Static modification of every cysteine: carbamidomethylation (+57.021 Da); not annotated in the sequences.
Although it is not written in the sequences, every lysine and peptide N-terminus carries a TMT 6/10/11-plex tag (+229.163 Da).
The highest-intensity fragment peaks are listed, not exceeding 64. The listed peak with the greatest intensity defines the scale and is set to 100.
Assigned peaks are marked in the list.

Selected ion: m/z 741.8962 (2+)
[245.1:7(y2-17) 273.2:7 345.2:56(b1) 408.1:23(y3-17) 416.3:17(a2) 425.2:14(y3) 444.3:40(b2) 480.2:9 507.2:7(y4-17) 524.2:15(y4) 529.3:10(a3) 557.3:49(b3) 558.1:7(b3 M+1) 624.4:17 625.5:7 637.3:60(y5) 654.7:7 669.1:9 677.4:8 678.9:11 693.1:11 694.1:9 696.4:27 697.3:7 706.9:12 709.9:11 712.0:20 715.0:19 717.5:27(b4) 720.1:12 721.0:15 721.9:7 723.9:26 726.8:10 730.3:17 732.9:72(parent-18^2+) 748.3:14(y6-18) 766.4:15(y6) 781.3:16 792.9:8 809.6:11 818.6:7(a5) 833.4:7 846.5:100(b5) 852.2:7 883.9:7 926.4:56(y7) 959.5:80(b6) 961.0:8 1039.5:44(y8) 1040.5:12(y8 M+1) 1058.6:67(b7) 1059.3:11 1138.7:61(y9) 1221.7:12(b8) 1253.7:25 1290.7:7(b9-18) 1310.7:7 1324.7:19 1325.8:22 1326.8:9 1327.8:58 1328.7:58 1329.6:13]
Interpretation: DVICQ(+0.98)IVYSR
Match confidence: 99%
Modifications: deamidation on Q5 | Calculated mass: 1481.7751 Da | Explained intensity: 61% | Cleavages seen: 8 of 9 | Source protein: 60S ribosomal protein L5 (PAPYR_5505, A0ABQ8UHN3) | Observed mass: 1481.778 Da | Residues the ladder does not order: S9-R10

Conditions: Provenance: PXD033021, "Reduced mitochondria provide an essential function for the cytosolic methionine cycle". The biological source of the sample is Paratrimastix pyriformis. Experimental condition: material: cells; tmt channels: differential centrifugation subcellular fractions (LOPIT). The protease used was trypsin. Instrument = Orbitrap Fusion; fragmentation = CID. Fragment masses are of low resolution, good to about 0.5 m/z.